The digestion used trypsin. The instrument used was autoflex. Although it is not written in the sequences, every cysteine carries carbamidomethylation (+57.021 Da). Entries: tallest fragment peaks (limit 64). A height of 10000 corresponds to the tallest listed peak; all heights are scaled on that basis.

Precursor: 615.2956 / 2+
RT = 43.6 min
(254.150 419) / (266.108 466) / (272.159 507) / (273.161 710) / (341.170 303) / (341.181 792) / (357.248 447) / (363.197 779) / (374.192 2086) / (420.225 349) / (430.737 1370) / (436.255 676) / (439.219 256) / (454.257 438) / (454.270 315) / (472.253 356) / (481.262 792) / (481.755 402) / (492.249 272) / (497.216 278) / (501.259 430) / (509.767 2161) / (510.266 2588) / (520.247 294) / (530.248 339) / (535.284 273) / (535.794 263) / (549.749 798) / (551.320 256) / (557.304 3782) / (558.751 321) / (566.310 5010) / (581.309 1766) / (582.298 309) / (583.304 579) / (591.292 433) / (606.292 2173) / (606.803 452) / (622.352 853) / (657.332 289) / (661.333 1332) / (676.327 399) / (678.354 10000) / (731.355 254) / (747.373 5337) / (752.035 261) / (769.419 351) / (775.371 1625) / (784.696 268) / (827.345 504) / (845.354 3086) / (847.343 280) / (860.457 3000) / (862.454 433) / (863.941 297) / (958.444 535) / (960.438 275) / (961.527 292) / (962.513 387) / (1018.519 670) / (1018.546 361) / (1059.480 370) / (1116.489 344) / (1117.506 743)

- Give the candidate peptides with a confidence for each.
  LGTLS(ph)PAFSTR
Match confidence: 0.99

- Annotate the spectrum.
  - 678.354: y(6)
- 747.373: y(7)-H3PO4
- 566.310: parent-H3PO4^2+
- 845.354: y(7)
- 860.457: y(8)-H3PO4
- 510.266: y(4)
- 606.292: parent-H2O^2+
- 509.767: y(10)-H3PO4^2+
- 374.192: y(7)-H3PO4^2+
- 581.309: y(5)
- 430.737: y(8)-H3PO4^2+
- 661.333: y(6)-NH3
- 622.352: b(7)-H3PO4
- 549.749: y(10)-H2O^2+
- 481.262: y(9)-H3PO4^2+
- 363.197: y(3)
- 1018.519: y(10)-H3PO4
- 958.444: y(8)
- 272.159: b(3)
- 827.345: y(7)-H2O
- 254.150: b(3)-H2O
- 1059.480: y(9)
- 769.419: b(8)-H3PO4
- 1116.489: y(10)
- 530.248: y(9)^2+
- 558.751: y(10)^2+
- 454.270: b(5)-H3PO4
- 492.249: y(4)-H2O
- 551.320: b(6)-H3PO4